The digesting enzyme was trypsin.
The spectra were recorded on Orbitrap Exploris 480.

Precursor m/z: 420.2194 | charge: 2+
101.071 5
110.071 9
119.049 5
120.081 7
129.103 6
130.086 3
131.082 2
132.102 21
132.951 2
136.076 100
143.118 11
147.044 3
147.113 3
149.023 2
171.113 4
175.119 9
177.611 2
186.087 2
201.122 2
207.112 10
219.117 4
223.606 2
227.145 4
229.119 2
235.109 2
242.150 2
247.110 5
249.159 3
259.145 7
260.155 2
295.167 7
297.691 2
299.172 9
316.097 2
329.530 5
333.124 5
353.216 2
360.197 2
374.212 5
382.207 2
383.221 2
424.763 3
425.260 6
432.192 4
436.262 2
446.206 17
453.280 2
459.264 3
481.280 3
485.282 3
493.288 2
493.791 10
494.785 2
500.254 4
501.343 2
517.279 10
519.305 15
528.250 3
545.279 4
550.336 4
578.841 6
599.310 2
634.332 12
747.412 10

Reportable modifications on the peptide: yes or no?
Yes: oxidation on M4.

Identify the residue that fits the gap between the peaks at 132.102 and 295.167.
Gap: 163.065 | Match: tyrosine (Y) | Residue mass: 163.063

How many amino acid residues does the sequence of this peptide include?
Residues: 7.

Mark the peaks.
101.07 imm(Q); 132.10 y1; 136.08 imm(Y); 143.12 a2; 171.11 b2; 186.09 GQ internal; 219.12 M[Oxidation]V-28 internal; 247.11 M[Oxidation]V internal; 295.17 y2; 299.17 b3; 333.12 GQM[Oxidation] internal; 382.21 b4-64; 432.19 GQM[Oxidation]V internal; 446.21 b4; 481.28 b5-64; 517.28 a5; 528.25 b5-17; 545.28 b5

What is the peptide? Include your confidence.
LGQM[Oxidation]VYI
Match confidence: 98%
Not ruled out: -

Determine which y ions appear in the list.
y1 and y2.